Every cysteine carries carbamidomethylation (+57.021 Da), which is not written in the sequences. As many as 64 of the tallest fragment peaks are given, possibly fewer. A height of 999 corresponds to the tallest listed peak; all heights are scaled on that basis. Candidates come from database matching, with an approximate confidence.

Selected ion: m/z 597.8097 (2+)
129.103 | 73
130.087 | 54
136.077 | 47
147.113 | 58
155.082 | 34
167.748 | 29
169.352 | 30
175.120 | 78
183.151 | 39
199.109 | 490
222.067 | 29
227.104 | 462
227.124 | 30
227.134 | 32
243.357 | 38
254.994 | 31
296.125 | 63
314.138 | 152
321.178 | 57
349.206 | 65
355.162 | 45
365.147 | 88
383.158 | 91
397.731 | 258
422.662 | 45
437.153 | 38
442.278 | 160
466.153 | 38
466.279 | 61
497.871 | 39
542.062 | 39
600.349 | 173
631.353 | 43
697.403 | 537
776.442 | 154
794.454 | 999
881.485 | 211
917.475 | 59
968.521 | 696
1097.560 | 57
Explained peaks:
* 155.08 = PG internal
* 175.12 = y1
* 199.11 = a2
* 227.10 = b2
* 296.13 = b3-H2O
* 314.14 = b3
* 349.21 = y7 2+
* 383.16 = b4-H2O
* 397.73 = y8 2+
* 442.28 = y4
* 600.35 = y6
* 697.40 = y7
* 776.44 = y8-H2O
* 794.45 = y8
* 881.49 = y9
* 968.52 = y10
* 1097.56 = y11
First choice: PESSPPGTPIGR (0.99)
Monoisotopic mass: 1193.6041 Da | Error: +0.7 ppm | Explained intensity: 82% | Protein's organism: Homo sapiens | Stretches of unproven order: G7-T8, P9-G11

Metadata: Species: Homo sapiens. Fragmented by HCD.